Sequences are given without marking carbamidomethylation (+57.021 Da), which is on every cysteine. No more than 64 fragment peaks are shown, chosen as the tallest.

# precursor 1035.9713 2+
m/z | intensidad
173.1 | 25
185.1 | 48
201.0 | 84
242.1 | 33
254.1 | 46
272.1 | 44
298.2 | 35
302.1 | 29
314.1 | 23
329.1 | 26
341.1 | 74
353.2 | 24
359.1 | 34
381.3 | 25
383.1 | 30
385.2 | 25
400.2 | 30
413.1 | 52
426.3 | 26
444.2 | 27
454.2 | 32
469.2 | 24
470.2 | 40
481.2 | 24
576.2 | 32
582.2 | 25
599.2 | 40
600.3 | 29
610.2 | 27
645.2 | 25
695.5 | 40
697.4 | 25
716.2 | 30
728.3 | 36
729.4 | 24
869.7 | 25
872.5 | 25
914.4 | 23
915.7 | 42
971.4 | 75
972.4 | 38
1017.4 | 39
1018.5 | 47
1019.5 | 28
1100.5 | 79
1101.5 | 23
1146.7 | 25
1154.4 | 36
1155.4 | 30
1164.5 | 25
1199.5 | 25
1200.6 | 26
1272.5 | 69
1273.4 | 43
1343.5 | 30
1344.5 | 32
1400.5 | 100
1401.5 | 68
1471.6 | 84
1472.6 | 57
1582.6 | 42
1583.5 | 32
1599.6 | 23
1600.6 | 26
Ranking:
1. AEASIQAGAGDGEWEESEVK(+8)	very high, 99%
Chemical formula: C80[13C]6H131N21[15N]2O36
Monoisotopic mass: 2069.9269 Da
Error: +0.6 ppm
Backbone bonds with an ion: 14 of 19
Source protein: Neuroblast differentiation-associated protein AHNAK (AHNAK, Q09666)
Species: Homo sapiens
Neutral mass: 2069.928 Da
Fragment matches: 173.1 = a2 | 201.0 = b2 | 254.1 = y2 | 272.1 = b3 | 341.1 = b4-H2O | 359.1 = b4 | 383.1 = y3 | 444.2 = a5 | 454.2 = b5-H2O | 470.2 = y4 | 582.2 = y5-NH3 or b6-H2O | 599.2 = y5 | 728.3 = y6 or b8 | 914.4 = y7 | 971.4 = b11 | 972.4 = b11 M+1 | 1100.5 = y9 | 1101.5 = y9 M+1 | 1272.5 = y11 | 1273.4 = y11 M+1 | 1343.5 = y12 | 1344.5 = y12 M+1 | 1400.5 = y13 | 1401.5 = y13 M+1 | 1471.6 = y14 | 1599.6 = y15 | 1600.6 = y15 M+1

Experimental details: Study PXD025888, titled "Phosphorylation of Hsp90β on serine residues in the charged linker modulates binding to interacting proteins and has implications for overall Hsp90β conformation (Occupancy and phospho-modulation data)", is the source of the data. Sample: Homo sapiens. Acquisition instrument: Orbitrap Fusion. Low-resolution MS/MS; allow 0.5 m/z on fragment masses.